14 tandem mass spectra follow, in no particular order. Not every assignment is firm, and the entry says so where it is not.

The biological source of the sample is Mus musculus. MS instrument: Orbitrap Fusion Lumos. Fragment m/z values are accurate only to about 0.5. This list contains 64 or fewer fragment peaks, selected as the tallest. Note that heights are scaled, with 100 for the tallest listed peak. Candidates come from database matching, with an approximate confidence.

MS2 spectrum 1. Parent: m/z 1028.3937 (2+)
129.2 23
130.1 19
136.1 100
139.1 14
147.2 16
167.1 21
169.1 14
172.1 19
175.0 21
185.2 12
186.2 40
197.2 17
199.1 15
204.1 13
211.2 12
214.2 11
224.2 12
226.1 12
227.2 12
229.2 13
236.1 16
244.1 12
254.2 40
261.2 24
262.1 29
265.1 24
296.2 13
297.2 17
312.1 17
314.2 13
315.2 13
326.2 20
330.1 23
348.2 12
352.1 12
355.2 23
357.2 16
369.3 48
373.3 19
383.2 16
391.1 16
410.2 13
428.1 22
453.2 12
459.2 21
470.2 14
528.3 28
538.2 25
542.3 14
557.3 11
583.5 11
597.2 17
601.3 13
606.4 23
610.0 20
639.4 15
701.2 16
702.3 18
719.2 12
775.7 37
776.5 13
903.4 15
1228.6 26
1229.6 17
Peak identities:
m/z 147.2: y(1) +K
m/z 262.1: y(2) +D
m/z 391.1: y(3) +E
m/z 538.2: y(4) +F
m/z 701.2: y(5) +Y
m/z 903.4: y(7) +SD
m/z 1228.6: y(10) +PLD
m/z 265.1: b(2) +S[Phospho]P
m/z 352.1: b(3) +S
m/z 244.1: y(2)-H2O
m/z 373.3: y(3)-H2O
m/z 167.1: b(2)-H3PO4
m/z 254.2: b(3)-H3PO4
m/z 383.2: b(4)-H3PO4
m/z 470.2: b(5)-H3PO4
m/z 601.3: b(6)-H3PO4
m/z 453.2: a(4)
m/z 136.1: imm. Y
m/z 1229.6: y(10) isotope
Candidate peptides:
- S[Phospho]PSESMEPLDSDYFEDK: 80%
- SPS[Phospho]ESMEPLDSDYFEDK: 15%
The fragments leave the site open.
Protein: X-linked retinitis pigmentosa GTPase regulator (Rpgr, Q9R0X5)

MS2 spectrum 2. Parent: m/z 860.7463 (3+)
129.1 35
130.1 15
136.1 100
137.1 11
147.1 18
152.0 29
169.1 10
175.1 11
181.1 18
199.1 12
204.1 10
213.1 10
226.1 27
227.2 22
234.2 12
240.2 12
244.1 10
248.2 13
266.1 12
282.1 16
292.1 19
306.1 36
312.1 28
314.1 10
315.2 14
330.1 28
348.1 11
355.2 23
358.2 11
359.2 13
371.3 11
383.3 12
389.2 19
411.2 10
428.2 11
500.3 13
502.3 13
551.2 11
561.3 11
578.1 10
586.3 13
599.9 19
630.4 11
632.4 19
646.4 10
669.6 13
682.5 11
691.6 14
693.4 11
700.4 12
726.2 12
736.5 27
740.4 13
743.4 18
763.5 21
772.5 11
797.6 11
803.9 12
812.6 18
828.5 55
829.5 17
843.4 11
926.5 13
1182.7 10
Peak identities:
m/z 147.1: y(1) +K
m/z 248.2: y(2) +T
m/z 330.1: y(5)++ +DS[Phospho]E
m/z 226.1: b(2) +KP
m/z 389.2: b(3) +Y
m/z 630.4: b(5) +QL
m/z 743.4: b(6) +I
m/z 586.3: b(10)++
m/z 129.1: y(1)-H2O
m/z 561.3: y(5)-H3PO4
m/z 500.3: b(4)-NH3
m/z 828.5: p-H3PO4+++
m/z 136.1: imm. Y
Candidate peptides:
- KPYQLIAQDNEPEKPVADS[Phospho]ETK: 98%
Modified residues: phosphorylation on S19 | Protein: Excitatory amino acid transporter 1 (Slc1a3, P56564)

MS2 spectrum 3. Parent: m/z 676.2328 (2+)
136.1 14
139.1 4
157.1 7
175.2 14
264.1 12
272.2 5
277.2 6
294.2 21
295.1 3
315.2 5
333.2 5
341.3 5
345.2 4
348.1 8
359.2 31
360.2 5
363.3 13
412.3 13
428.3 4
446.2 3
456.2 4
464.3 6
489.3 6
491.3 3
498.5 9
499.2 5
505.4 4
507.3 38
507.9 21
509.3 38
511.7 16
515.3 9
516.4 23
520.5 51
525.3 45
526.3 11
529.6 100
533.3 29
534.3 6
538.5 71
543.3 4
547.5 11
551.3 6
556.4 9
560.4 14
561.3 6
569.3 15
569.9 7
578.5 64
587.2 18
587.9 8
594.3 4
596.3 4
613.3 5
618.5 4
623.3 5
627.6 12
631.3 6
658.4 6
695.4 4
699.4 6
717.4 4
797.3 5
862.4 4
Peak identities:
m/z 175.2: y(1) +R
m/z 359.2: y(3) +PS
m/z 623.3: y(5) +PS[Phospho]
m/z 529.6: y(8)++ +S[Phospho]TS[Phospho]
m/z 294.2: b(2) +RH
m/z 157.1: y(1)-H2O
m/z 341.3: y(3)-H2O
m/z 428.3: y(4)-H3PO4
m/z 525.3: y(5)-H3PO4
m/z 277.2: b(2)-NH3
m/z 363.3: b(3)-H3PO4
m/z 464.3: b(4)-H3PO4
m/z 631.3: b(5)-H3PO4
m/z 627.6: p-H3PO4++
m/z 360.2: y(3) isotope
Candidate peptides:
- RHS[Phospho]TS[Phospho]PS[Phospho]PSR: 70%
- RHST[Phospho]S[Phospho]PS[Phospho]PSR: 15%
- RHS[Phospho]TS[Phospho]PSPS[Phospho]R: 5%
The fragments leave the site open.
Protein: U2 snRNP-associated SURP motif-containing protein (U2surp, Q6NV83)

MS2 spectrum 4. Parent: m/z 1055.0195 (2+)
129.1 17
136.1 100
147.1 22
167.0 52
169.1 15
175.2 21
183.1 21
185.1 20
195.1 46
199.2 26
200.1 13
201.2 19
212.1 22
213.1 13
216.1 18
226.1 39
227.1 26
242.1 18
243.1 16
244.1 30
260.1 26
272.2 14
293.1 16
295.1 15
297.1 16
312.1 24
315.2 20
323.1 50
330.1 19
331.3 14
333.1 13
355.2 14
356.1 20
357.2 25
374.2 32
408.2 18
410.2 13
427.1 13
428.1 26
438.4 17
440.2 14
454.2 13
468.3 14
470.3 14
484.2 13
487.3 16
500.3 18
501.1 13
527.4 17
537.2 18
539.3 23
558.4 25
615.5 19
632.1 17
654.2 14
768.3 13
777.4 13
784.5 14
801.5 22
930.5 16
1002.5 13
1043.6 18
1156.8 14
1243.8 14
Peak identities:
m/z 147.1: y(1) +K
m/z 260.1: y(2) +L
m/z 374.2: y(3) +N
m/z 487.3: y(4) +L
m/z 558.4: y(5) +A
m/z 801.5: y(7) +NE
m/z 930.5: y(8) +E
m/z 1043.6: y(9) +L
m/z 1243.8: y(11) +SL
m/z 129.1: y(1)-H2O
m/z 242.1: y(2)-H2O
m/z 356.1: y(3)-H2O
m/z 470.3: y(4)-NH3
m/z 183.1: b(2)-H3PO4
m/z 408.2: b(4)-H3PO4
m/z 539.3: b(5)-H3PO4
m/z 768.3: b(7)-H3PO4
Candidate peptides:
- LS[Phospho]PQMTQSLLENEALNLK: 75%
- LSPQMT[Phospho]QSLLENEALNLK: 20%
The fragments leave the site open.
Protein: Netrin receptor UNC5C (Unc5c, O08747)

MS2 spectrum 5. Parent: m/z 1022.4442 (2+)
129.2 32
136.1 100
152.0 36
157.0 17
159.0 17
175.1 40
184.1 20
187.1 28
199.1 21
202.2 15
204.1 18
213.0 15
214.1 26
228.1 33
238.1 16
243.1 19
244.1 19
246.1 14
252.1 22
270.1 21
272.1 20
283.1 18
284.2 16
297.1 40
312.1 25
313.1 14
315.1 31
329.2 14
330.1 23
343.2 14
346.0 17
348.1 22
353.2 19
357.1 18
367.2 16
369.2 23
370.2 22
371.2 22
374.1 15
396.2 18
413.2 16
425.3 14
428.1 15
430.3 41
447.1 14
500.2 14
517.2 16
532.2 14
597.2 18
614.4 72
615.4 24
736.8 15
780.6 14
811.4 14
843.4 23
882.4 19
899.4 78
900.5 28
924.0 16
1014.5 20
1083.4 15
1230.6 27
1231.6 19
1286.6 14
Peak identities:
m/z 175.1: y(1) +R
m/z 246.1: y(2) +A
m/z 430.3: y(4) +PS
m/z 517.2: y(5) +S
m/z 614.4: y(6) +P
m/z 899.4: y(9) +GPM
m/z 1014.5: y(10) +D
m/z 228.1: b(2) +IN
m/z 315.1: b(3) +S
m/z 413.2: y(4)-NH3
m/z 500.2: y(5)-NH3
m/z 597.2: y(6)-NH3
m/z 882.4: y(9)-NH3
m/z 1083.4: y(11)-H3PO4
m/z 1230.6: y(12)-H3PO4
m/z 297.1: b(3)-H2O
m/z 396.2: b(4)-H2O
m/z 615.4: y(6) isotope
m/z 900.5: y(9) isotope
m/z 1231.6: y(12)-H3PO4 isotope
Candidate peptides:
- INSVSSQFS[Phospho]DGPMPSPSAR: 85%
- INSVSS[Phospho]QFSDGPMPSPSAR: 10%
The fragments leave the site open.
Modified residues: phosphorylation on S9 | Protein: Receptor-type tyrosine-protein phosphatase N2 (Ptprn2, P80560)

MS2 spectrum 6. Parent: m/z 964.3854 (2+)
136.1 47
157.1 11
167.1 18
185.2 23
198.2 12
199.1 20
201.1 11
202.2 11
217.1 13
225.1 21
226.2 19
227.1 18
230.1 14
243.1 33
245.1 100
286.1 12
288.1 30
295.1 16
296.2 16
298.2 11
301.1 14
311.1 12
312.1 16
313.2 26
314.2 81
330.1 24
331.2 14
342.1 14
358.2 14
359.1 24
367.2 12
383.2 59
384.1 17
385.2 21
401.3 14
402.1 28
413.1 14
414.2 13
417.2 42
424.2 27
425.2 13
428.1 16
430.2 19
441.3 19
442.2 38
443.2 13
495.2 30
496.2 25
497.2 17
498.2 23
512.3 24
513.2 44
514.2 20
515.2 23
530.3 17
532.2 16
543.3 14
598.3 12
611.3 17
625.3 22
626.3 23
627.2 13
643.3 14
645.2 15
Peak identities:
m/z 245.1: y(2) +PE
m/z 515.2: y(4) +CS[Phospho]
m/z 243.1: b(2) +QN
m/z 330.1: b(3) +S
m/z 530.3: b(5) +EA
m/z 643.3: b(6) +L
m/z 314.2: y(3)-H3PO4
m/z 417.2: y(4)-H3PO4
m/z 532.2: y(5)-H3PO4
m/z 645.2: y(6)-H3PO4
m/z 225.1: b(2)-H2O
m/z 312.1: b(3)-H2O
m/z 313.2: b(3)-NH3
m/z 441.3: b(4)-H2O
m/z 442.2: b(4)-NH3
m/z 512.3: b(5)-H2O
m/z 513.2: b(5)-NH3
m/z 625.3: b(6)-H2O
m/z 626.3: b(6)-NH3
m/z 443.2: b(4)-NH3 isotope
m/z 514.2: b(5)-NH3 isotope
Candidate peptides:
- QNSEALIANDELDCS[Phospho]PE: 99%
Modified residues: phosphorylation on S15 | Protein: Solute carrier family 7 member 14 (Slc7a14, Q8BXR1)

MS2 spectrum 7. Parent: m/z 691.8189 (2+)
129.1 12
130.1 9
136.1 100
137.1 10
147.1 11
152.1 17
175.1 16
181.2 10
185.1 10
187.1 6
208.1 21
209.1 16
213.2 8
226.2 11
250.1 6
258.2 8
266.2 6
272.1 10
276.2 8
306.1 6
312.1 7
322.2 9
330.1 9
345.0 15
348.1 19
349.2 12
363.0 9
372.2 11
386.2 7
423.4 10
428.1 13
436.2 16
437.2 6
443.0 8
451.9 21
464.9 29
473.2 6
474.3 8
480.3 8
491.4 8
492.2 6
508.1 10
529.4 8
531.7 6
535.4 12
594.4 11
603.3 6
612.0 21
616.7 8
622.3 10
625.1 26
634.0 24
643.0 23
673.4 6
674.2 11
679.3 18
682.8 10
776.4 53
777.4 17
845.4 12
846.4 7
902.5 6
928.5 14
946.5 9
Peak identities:
m/z 175.1: y(1) +R
m/z 349.2: y(3) +SS
m/z 436.2: y(4) +S
m/z 535.4: y(5) +V
m/z 622.3: y(6) +S
m/z 679.3: y(7) +G
m/z 776.4: y(8) +P
m/z 226.2: b(2) +QP
m/z 845.4: y(9)-H3PO4
m/z 946.5: y(10)-H3PO4
m/z 208.1: b(2)-H2O
m/z 322.2: b(3)-NH3
m/z 423.4: y(9)-H3PO4++ or b(4)-NH3
m/z 643.0: p-H3PO4++
m/z 682.8: p-H2O++
m/z 437.2: y(4) isotope
m/z 777.4: y(8) isotope
m/z 846.4: y(9)-H3PO4 isotope
Candidate peptides:
- QPLTS[Phospho]PGSVSSSR: 95%
Modified residues: phosphorylation on S5 | Protein: Dematin (Dmtn, Q9WV69)

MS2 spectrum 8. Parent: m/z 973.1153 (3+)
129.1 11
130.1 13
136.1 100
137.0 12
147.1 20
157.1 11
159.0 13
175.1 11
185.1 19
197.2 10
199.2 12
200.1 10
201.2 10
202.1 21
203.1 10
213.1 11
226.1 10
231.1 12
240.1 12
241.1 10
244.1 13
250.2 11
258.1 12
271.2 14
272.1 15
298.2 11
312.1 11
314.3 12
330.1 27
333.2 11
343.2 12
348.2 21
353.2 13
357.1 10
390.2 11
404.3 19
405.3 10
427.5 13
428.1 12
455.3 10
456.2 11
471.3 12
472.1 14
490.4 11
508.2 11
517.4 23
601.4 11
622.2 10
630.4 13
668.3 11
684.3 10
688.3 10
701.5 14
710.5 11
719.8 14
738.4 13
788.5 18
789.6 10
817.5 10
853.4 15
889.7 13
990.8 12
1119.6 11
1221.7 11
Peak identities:
m/z 147.1: y(1) +K
m/z 333.2: y(3) +SV
m/z 404.3: y(4) +A
m/z 517.4: y(5) +L
m/z 630.4: y(6) +I
m/z 701.5: y(7) +A
m/z 788.5: y(8) +S
m/z 889.7: y(9) +T
m/z 1119.6: y(11) +ET
m/z 202.1: b(2) +NS
m/z 129.1: y(1)-H2O
m/z 130.1: y(1)-NH3
m/z 272.1: b(3)-NH3
m/z 136.1: b(3)-H2O++
m/z 471.3: b(5)-H3PO4
m/z 738.4: b(8)-H3PO4
m/z 789.6: y(8) isotope
Candidate peptides:
- NSSLS[Phospho]PGLNTSNGDGSETETTSAILASVK: 35%
- NSSLSPGLNTSNGDGS[Phospho]ETETTSAILASVK: 20%
- NSSLSPGLNTS[Phospho]NGDGSETETTSAILASVK: 15%
- NSSLSPGLNT[Phospho]SNGDGSETETTSAILASVK: 10%
The fragments leave the site open.

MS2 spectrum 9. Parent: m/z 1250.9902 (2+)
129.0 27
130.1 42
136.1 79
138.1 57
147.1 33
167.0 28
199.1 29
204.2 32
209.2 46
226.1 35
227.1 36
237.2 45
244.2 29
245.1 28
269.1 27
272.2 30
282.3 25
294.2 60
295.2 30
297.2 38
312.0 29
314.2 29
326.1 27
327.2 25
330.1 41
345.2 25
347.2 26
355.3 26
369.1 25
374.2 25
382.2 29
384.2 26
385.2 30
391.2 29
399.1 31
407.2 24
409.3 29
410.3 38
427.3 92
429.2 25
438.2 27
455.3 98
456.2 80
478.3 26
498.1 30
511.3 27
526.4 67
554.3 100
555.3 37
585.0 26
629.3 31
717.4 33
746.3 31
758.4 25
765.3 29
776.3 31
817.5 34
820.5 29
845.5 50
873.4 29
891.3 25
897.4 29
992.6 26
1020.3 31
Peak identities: -
Candidate peptides: unassigned

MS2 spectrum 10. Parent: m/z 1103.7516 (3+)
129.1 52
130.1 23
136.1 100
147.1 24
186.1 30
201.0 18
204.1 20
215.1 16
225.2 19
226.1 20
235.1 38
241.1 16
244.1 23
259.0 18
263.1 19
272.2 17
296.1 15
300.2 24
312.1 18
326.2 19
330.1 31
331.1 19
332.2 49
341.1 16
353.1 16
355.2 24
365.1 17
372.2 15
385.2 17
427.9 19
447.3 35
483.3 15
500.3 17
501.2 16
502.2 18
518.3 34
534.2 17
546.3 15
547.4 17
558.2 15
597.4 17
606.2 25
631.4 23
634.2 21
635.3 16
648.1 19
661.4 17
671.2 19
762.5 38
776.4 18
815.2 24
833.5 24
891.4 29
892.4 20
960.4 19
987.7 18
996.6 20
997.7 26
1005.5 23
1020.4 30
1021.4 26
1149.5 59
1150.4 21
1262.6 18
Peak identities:
m/z 147.1: y(1) +K
m/z 332.2: y(3) +GK
m/z 447.3: y(4) +D
m/z 546.3: y(5) +V
m/z 661.4: y(6) +D
m/z 776.4: y(7) +D
m/z 833.5: y(8) +G
m/z 996.6: y(9) +Y
m/z 263.1: b(2) +DF
m/z 762.5: b(6)
m/z 891.4: b(7) +E
m/z 1020.4: b(8) +E
m/z 1149.5: b(9) +E
m/z 1262.6: b(10) +I
m/z 129.1: y(1)-H2O
m/z 235.1: a(2)
m/z 136.1: imm. Y
m/z 892.4: b(7) isotope
m/z 1150.4: b(9) isotope
Candidate peptides:
- DFFSHQEEEIEEDS[Phospho]DLS[Phospho]DYGDDVDGKK with an M+1 precursor: 95%
Modified residues: phosphorylation on S14 and phosphorylation on S17 | Protein: Sorting nexin-25 (Snx25, Q3ZT31)

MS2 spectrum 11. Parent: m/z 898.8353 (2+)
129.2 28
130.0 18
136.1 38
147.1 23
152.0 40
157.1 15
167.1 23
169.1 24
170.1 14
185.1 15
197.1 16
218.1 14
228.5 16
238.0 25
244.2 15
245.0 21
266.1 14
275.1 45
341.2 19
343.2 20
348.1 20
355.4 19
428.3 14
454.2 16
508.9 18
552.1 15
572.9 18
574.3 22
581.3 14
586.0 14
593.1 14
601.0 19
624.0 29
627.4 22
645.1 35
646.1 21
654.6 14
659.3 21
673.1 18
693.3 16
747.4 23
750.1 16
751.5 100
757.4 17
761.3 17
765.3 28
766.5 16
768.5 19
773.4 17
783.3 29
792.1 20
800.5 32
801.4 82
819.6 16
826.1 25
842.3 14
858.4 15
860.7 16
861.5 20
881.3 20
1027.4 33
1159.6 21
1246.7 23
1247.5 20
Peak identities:
m/z 147.1: y(1) +K
m/z 218.1: y(2) +A
m/z 275.1: y(3) +G
m/z 757.4: y(14)++
m/z 197.1: b(2) +VP
m/z 355.4: b(4) +SA
m/z 129.2: y(1)-H2O
m/z 574.3: y(6)-H3PO4
m/z 645.1: y(7)-H3PO4
m/z 773.4: y(8)-H3PO4
m/z 800.5: y(16)-H3PO4++
m/z 266.1: b(3)-H2O
m/z 1027.4: b(11)-H3PO4
m/z 169.1: a(2)
Candidate peptides:
- VPSASDS[Phospho]DSKADS[Phospho]DGAK: 40%
- VPSAS[Phospho]DSDSKADS[Phospho]DGAK: 35%
- VPS[Phospho]ASDSDSKADS[Phospho]DGAK: 15%
- VPSASDSDS[Phospho]KADS[Phospho]DGAK: 5%
The fragments leave the site open.
Protein: Hepatoma-derived growth factor-related protein 2 (Hdgfl2, Q3UMU9)

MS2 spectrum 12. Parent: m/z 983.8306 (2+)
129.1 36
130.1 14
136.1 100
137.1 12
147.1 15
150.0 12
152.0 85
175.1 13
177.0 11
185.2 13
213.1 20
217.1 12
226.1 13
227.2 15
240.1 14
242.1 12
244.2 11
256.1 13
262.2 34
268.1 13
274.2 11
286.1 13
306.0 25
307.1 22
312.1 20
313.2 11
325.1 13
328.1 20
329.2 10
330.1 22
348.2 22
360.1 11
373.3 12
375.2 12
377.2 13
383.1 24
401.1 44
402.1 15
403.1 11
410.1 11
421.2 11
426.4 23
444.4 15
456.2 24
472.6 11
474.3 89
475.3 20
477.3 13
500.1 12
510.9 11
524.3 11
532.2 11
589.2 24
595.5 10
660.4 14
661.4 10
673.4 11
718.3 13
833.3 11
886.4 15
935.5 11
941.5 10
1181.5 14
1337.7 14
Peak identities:
m/z 147.1: y(1) +K
m/z 262.2: y(2) +D
m/z 377.2: y(3) +D
m/z 474.3: y(4) +P
m/z 718.3: y(6) +ED
m/z 833.3: y(7) +D
m/z 1181.5: y(11)
m/z 1337.7: y(13) +GV
m/z 129.1: y(1)-H2O
m/z 244.2: y(2)-H2O
m/z 360.1: y(3)-NH3
m/z 456.2: y(4)-H2O
m/z 185.2: b(2)-H3PO4
m/z 286.1: b(3)-H3PO4
m/z 401.1: b(4)-H3PO4
m/z 532.2: b(5)-H3PO4
m/z 589.2: b(6)-H3PO4 or y(5)
m/z 402.1: b(4)-H3PO4 isotope
m/z 475.3: y(4) isotope
Candidate peptides:
- S[Phospho]DTDMGVCSGTDEDPDDK: 65%
- SDT[Phospho]DMGVCSGTDEDPDDK: 25%
The fragments leave the site open.
Protein: WD repeat-containing protein 44 (Wdr44, Q6NVE8)

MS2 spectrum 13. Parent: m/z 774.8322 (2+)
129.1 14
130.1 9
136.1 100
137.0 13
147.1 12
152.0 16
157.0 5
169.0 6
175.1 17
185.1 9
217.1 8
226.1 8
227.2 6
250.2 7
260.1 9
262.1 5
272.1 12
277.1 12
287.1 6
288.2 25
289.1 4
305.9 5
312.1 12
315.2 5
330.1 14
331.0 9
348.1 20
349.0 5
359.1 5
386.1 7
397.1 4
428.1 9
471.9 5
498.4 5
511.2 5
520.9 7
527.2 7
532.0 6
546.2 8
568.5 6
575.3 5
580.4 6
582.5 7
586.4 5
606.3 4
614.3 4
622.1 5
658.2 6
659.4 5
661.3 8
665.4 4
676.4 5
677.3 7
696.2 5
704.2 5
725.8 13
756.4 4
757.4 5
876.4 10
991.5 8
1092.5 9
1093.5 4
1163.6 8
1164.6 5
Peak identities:
m/z 175.1: y(1) +R
m/z 288.2: y(2) +L
m/z 546.2: y(4) +EE
m/z 661.3: y(5) +D
m/z 876.4: y(7) +SK
m/z 991.5: y(8) +D
m/z 1092.5: y(9) +T
m/z 1163.6: y(10) +A
m/z 315.2: b(2) +S[Phospho]F
m/z 386.1: b(3) +A
m/z 157.0: y(1)-H2O
m/z 217.1: b(2)-H3PO4
m/z 359.1: b(4)-H3PO4
m/z 575.3: b(6)-H3PO4
m/z 287.1: a(2)
m/z 725.8: p-H3PO4++
m/z 1093.5: y(9) isotope
m/z 1164.6: y(10) isotope
Candidate peptides:
- S[Phospho]FAATDSKDEELR: 98%
Modified residues: phosphorylation on S1 | Protein: Solute carrier family 66 member 2 (Slc66a2, Q80XM9)

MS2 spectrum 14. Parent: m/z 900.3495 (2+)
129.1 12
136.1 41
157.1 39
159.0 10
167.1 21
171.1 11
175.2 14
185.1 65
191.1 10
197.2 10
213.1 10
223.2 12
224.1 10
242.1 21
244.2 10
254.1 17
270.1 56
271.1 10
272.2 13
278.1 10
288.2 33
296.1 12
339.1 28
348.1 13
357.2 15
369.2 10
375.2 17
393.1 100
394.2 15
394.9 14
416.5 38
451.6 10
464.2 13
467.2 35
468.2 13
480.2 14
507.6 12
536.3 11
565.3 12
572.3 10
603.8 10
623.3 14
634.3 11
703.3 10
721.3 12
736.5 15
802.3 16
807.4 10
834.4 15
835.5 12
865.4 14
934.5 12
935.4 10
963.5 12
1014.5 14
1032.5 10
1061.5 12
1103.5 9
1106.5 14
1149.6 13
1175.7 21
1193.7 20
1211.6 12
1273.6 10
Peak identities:
m/z 296.1: y(3) +SCS
m/z 393.1: y(4) +P
m/z 480.2: y(5) +S
m/z 270.1: b(2) +RL
m/z 565.3: b(4) +S[Phospho]Q
m/z 1061.5: b(8)
m/z 191.1: y(2)-H2O
m/z 278.1: y(3)-H2O
m/z 375.2: y(4)-H2O
m/z 339.1: b(3)-H3PO4
m/z 467.2: b(4)-H3PO4
m/z 721.3: b(6)-H3PO4
m/z 802.3: b(6)-NH3
m/z 834.4: b(7)-H3PO4
m/z 963.5: b(8)-H3PO4
m/z 129.1: a(1)
m/z 242.1: a(2)
m/z 634.3: b(5)-H3PO4 or y(7)-H2O
m/z 394.2: y(4) isotope
m/z 468.2: b(4)-H3PO4 isotope
Candidate peptides:
- RLS[Phospho]QS[Phospho]SLESATSPSCS: 80%
- RLS[Phospho]QSS[Phospho]LESATSPSCS: 10%
The fragments leave the site open.
Protein: Regulating synaptic membrane exocytosis protein 3 (Rims3, Q80U57)